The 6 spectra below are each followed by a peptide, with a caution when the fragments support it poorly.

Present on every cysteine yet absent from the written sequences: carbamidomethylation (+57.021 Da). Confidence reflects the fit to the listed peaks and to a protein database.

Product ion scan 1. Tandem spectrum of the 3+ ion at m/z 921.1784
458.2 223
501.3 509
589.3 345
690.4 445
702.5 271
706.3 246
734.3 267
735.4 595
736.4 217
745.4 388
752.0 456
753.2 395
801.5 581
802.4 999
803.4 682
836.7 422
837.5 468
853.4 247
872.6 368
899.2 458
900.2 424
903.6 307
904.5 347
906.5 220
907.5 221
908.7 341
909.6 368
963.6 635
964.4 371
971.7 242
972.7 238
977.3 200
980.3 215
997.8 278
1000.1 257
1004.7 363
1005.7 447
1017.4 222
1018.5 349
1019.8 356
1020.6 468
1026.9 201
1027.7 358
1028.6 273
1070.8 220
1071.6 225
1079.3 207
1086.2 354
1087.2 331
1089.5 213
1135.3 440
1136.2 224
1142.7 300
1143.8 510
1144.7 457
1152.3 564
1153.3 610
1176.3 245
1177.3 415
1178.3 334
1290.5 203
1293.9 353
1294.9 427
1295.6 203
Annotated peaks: -
Interpretation: none found

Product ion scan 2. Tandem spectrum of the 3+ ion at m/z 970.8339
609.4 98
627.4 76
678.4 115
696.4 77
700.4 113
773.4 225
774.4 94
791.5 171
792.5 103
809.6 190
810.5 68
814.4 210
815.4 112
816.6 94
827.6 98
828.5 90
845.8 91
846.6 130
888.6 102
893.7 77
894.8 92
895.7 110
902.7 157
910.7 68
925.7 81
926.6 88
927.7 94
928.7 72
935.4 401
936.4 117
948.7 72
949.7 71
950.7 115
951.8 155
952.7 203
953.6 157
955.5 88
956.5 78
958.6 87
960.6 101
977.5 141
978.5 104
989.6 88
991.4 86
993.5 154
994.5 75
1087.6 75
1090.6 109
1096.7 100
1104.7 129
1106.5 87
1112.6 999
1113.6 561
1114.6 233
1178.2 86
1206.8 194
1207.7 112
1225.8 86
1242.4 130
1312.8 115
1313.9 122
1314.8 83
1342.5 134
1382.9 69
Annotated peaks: 700.4 (y(6)), 814.4 (y(7) +N), 977.5 (y(8) +Y), 1090.6 (y(9) +L), 1178.2 (y(20)++), 1206.8 (y(21)++ +G), 1242.4 (y(22)++ +A), 1342.5 (y(24)++ +AE), 910.7 (b(17)++), 1313.9 (b(24)++), 1087.6 (y(19)-H2O++), 1096.7 (y(19)++ or b(20)-H2O++), 815.4 (y(7) isotope), 978.5 (y(8) isotope)
Interpretation: LLAEAGYTADKPLTFDLLYNTSDLHK picked at isotope +1
Posterior probability: 90%
Cleavages seen: 9 of 25; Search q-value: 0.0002

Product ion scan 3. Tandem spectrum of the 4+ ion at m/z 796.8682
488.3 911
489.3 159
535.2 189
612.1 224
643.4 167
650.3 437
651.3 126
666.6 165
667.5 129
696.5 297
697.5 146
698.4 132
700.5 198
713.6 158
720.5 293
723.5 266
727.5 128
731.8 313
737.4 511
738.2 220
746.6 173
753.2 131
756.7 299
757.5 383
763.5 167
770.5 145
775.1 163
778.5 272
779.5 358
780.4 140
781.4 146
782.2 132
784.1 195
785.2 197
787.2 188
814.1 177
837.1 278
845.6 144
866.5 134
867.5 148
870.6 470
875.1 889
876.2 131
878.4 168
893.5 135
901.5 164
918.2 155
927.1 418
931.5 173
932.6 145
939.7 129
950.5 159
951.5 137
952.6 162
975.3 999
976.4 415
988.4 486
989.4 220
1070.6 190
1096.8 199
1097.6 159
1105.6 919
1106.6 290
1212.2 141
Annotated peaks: 535.2 (y(4)), 650.3 (y(5) +D), 763.5 (y(6) +I), 878.4 (y(7) +D), 975.3 (y(8) +P), 488.3 (y(8)++), 723.5 (y(13)++), 779.5 (y(14)++ +L), 837.1 (y(15)++ +N), 893.5 (y(16)++ +I), 950.5 (y(17)++ +N), 875.1 (b(7)), 988.4 (b(8) +I), 643.4 (b(11)++ +PAE), 700.5 (b(12)++ +N), 814.1 (b(14)++ +IN), 870.6 (b(15)++ +L), 927.1 (b(16)++ +L), 1105.6 (b(20)++), 651.3 (y(5) isotope), 876.2 (b(7) isotope), 976.4 (y(8) isotope), 989.4 (b(8) isotope)
Interpretation: NFFDHVDIPAENINLLN[Deamidated]GNAPDIDAECR
Posterior probability: 70%
Next best: NFFDHVDIPAENINLLNGN[Deamidated]APDIDAECR [15%]
Same sequence; the site is what is uncertain.

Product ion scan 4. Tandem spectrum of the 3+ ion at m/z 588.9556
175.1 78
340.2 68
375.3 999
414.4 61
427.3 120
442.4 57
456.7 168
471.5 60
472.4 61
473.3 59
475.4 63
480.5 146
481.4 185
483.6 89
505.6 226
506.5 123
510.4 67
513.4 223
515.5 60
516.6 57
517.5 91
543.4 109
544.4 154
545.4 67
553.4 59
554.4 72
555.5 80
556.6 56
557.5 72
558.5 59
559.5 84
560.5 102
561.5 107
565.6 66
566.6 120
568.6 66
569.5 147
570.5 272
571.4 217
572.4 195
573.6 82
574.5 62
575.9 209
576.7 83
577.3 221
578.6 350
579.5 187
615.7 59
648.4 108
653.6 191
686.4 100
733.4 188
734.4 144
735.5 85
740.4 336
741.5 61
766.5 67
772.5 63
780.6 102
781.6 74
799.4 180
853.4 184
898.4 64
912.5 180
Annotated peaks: 577.3 (y(5)), 740.4 (y(6) +Y), 853.4 (y(7) +I), 427.3 (y(7)++), 575.9 (y(10)++ +ALI), 686.4 (b(6)), 799.4 (b(7) +L), 912.5 (b(8) +I), 456.7 (b(8)++), 513.4 (b(9)++ +I), 766.5 (b(13)++), 741.5 (y(6) isotope)
Interpretation: [Acetyl]-DRGEDALIIYDDLSK
Posterior probability: 65%

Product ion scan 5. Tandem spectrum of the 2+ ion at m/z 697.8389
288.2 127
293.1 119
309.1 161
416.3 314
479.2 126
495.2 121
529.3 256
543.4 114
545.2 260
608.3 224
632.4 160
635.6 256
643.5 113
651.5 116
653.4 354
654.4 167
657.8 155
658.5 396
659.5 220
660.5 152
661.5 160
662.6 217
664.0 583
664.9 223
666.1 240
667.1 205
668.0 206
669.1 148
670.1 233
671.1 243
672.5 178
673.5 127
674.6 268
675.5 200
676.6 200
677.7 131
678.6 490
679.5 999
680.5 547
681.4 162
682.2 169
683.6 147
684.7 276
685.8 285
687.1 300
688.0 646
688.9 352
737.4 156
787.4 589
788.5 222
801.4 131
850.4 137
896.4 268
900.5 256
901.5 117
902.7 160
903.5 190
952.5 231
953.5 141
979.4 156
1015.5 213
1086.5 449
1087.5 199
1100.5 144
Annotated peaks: -
Interpretation: no confident match

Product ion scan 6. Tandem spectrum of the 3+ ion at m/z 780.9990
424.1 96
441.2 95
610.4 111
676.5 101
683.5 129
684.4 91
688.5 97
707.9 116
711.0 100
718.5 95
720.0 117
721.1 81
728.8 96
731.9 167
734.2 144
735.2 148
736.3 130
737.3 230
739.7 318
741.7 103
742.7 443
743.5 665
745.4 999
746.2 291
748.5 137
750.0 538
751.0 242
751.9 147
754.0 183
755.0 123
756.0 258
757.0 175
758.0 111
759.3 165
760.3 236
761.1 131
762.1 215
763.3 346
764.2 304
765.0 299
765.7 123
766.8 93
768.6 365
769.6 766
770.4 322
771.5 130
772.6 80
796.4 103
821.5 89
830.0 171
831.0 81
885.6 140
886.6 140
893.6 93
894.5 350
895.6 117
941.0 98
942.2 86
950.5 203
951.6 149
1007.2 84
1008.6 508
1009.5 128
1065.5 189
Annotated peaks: 610.4 (y(10)++), 830.0 (y(13)++ +LYM[Dioxidation]), 894.5 (y(14)++ +E), 1008.6 (y(16)++ +DI), 1065.5 (y(17)++ +N), 441.2 (b(4)), 796.4 (b(7) +IEL), 735.2 (b(12)++)
Interpretation: NPNDIELYM[Dioxidation]FAQANSEHCR
Posterior probability: 40%

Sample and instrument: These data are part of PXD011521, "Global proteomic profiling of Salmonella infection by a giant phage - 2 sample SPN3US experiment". Protein digestion was performed with trypsin. Instrument used: LTQ Orbitrap Velos. The fragment scans are low resolution (about ±0.5 m/z).